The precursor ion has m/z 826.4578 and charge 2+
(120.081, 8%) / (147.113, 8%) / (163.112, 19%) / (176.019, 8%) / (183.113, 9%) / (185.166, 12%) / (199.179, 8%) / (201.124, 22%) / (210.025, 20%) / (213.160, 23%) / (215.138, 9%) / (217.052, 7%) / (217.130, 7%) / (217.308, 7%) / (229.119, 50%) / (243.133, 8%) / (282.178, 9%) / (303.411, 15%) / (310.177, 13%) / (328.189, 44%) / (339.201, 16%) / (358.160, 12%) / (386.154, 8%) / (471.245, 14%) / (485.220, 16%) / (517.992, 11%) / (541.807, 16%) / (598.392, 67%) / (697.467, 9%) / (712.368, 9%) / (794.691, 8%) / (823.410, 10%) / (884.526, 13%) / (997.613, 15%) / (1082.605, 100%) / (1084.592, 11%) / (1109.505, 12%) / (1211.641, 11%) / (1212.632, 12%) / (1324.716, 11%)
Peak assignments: y(1) +K at 147.11; y(5) at 598.39; y(6) +V at 697.47; y(10) at 1082.61; y(10) 2+ at 541.81; y(11) +E at 1211.64; y(12) +L at 1324.72; b(2) +EV at 229.12; b(3) +V at 328.19; b(3)-H2O at 310.18; a(2) at 201.12; internal VL-CO at 185.17; internal VL at 213.16; internal LE-CO at 215.14; internal LE at 243.13; internal PLQ at 339.20; internal PGAC[+57.0215]V at 485.22
Likeliest peptide: EVVLEPGAC[+57.0215]VPLQLK
Confidence: 0.99
Modified residues: carbamidomethylation on C9 | Precursor error: -0.3 ppm | Cleavages seen: 7 of 14 | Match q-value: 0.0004

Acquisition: Digestion protease: trypsin. Which instrument and fragmentation? Q Exactive and HCD.